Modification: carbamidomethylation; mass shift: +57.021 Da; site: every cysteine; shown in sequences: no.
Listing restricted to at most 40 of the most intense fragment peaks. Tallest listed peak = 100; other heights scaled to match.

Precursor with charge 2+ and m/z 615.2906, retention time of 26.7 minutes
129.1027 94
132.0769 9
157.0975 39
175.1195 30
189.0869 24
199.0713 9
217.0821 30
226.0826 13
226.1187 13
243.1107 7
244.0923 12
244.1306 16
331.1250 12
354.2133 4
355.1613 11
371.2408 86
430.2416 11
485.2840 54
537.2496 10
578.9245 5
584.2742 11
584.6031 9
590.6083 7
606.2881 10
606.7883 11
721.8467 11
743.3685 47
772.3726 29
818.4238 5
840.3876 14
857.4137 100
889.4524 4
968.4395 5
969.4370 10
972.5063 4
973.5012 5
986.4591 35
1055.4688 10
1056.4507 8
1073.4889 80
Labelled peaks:
175.12 y1 +R
371.24 y3 +PV
485.28 y4 +N
743.37 y6 +EE
857.41 y7 +N
986.46 y8 +E
1073.49 y9 +S
537.25 y9^2
157.10 b2 +GV
244.13 b3 +S
1055.47 b10
354.21 y3-NH3
840.39 y7-NH3
968.44 y8-H2O
969.44 y8-NH3
226.12 b3-H2O
355.16 b4-H2O
129.10 a2
606.29 parent-H2O^2
189.09 SE-CO internal
199.07 SE-H2O internal
217.08 SE internal
226.08 EN-H2O internal
244.09 EN internal
331.13 SEN internal
606.79 parent-H2O^2+i
Leading candidate: GVSENEENPVR - 0.99
Modified residues: none | Calculated mass: 1228.5684 Da | Error: -1.4 ppm | Residues the ladder does not order: G1-V2, P9-V10

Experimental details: The sample is from Homo sapiens. The peptide ions were fragmented by HCD.